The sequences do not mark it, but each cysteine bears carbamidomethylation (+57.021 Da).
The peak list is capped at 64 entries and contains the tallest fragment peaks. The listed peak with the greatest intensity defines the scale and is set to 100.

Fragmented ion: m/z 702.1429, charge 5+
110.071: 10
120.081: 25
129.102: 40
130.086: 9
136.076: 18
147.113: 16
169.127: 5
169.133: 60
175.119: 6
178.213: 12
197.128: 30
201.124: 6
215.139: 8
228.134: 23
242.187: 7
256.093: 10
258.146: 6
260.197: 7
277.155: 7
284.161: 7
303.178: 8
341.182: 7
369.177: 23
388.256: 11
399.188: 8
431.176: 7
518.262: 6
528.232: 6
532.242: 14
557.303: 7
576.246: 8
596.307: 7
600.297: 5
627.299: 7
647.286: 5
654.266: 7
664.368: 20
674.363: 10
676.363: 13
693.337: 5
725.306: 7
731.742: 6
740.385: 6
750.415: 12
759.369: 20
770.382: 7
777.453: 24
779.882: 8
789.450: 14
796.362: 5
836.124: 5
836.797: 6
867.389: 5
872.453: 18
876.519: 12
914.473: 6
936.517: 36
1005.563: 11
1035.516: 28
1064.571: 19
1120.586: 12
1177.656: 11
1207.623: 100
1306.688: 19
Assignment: unidentified
Measured neutral mass: 3505.678 Da

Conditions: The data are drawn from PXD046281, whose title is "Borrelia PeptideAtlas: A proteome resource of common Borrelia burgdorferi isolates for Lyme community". Taxonomy: Borreliella burgdorferi. Recorded for this sample: run type: fraction series; strain: B31-5A4; extract: total proteome, high pH reversed-phase fractionation; fraction: fraction 10.